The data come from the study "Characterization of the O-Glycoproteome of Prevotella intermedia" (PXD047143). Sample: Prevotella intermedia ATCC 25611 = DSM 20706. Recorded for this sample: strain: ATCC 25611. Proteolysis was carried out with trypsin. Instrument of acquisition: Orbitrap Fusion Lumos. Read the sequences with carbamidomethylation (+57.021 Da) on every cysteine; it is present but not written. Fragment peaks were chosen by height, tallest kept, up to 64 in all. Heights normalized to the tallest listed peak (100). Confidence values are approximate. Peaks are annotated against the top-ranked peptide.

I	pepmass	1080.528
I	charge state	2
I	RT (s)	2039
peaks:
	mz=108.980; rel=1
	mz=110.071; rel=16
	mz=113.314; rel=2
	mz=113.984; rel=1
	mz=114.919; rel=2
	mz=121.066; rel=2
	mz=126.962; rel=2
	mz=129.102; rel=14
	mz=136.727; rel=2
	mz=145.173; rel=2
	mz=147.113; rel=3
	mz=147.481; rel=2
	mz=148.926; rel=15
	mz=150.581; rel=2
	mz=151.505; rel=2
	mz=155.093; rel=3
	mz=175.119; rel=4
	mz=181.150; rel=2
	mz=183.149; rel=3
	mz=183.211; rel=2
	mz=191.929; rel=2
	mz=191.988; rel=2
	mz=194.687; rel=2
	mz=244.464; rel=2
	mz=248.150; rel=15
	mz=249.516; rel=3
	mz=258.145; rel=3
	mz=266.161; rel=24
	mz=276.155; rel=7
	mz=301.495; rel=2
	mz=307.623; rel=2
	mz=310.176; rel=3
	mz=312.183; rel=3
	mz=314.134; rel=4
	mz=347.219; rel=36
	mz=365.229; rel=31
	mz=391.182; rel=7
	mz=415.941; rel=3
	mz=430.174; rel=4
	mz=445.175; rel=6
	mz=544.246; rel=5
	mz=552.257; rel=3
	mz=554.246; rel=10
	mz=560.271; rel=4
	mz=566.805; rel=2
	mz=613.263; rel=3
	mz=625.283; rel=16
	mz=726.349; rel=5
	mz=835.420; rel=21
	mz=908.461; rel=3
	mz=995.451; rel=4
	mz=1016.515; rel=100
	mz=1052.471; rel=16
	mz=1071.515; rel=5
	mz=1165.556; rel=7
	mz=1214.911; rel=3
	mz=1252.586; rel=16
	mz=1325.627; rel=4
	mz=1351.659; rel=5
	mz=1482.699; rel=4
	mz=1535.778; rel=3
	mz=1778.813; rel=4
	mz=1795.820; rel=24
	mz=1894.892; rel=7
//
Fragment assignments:
147.113  y1 +K
276.155  y2 +E
391.182  y3 +D
554.246  y4 +Y
625.283  y5 +A
835.420  y7 +PI
995.451  y8 +C
1052.471  y9 +G
1165.556  y10 +I
1252.586  y11 +S
1351.659  y12 +V
1482.699  y13 +M
1795.820  y16 +PTD
1894.892  y17 +V
266.161  b2 +HK
365.229  b3 +V
908.461  b8
1325.627  b12
1535.778  b14 +PI
129.102  y1-H2O
258.145  y2-H2O
1778.813  y16-NH3
248.150  b2-H2O
347.219  b3-H2O
1071.515  p-H2O(2+)
314.134  internal PTD
445.175  internal PTDM
544.246  internal PTDMV
560.271  internal PIAYD
110.071  immonium H
Sequence: HKVPTDMVSIGCPIAYDEK
Estimated confidence: 99%
PTMs: only the fixed ones; Calculated monoisotopic mass: 2159.0391 Da; Matched intensity: 63%; Measured neutral mass: 2159.041 Da; Order not shown by the fragments: H1-K2, P4-D6, P13-I14